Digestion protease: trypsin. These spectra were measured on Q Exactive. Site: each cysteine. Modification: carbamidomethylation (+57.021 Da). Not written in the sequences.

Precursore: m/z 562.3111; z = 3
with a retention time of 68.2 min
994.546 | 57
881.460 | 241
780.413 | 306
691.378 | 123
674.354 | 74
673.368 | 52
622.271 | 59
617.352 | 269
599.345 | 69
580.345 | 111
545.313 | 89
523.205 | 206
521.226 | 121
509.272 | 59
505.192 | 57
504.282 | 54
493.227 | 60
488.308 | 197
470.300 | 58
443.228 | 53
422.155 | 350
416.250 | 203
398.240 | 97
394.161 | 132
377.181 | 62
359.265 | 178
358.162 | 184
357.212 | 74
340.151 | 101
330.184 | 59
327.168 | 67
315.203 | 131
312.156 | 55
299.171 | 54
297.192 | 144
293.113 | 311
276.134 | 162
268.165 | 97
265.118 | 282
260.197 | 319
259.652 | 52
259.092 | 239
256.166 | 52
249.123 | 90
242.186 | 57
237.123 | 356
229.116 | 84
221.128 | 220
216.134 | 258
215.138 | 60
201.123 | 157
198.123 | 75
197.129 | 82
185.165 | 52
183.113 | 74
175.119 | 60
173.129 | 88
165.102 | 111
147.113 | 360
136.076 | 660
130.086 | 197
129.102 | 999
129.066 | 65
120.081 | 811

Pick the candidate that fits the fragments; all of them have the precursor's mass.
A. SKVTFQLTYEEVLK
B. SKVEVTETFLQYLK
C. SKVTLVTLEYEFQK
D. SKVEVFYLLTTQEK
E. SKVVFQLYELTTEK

SKVTFQLTYEEVLK, option A. Matches among the b and y ions: 12 for A, 4 for B, 4 for C, 3 for D and 3 for E.

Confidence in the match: very strong
Marked peaks: 147.11: y1, 260.20: y2, 359.27: y3, 488.31: y4, 617.35: y5, 780.41: y6, 881.46: y7, 994.55: y8, 216.13: b2, 315.20: b3, 416.25: b4, 691.38: b6, 129.10: y1-18, 130.09: y1-17, 242.19: y2-18, 470.30: y4-18, 599.35: y5-18, 198.12: b2-18, 297.19: b3-18, 398.24: b4-18, 545.31: b5-18, 673.37: b6-18, 674.35: b6-17, 173.13: int VT-28, 183.11: int VT-18, 197.13: int LT-18, 201.12: int VT, 215.14: int LT, 221.13: int TF-28, 229.12: int EV, 237.12: int TY-28, 249.12: int TF, 259.09: int EE, 265.12: int TY, 276.13: int FQ, 293.11: int YE, 340.15: int EEV-18, 358.16: int EEV, 377.18: int TFQ, 394.16: int TYE, 422.16: int YEE, 521.23: int YEEV, 523.21: int TYEE, 120.08: imm. F, 136.08: imm. Y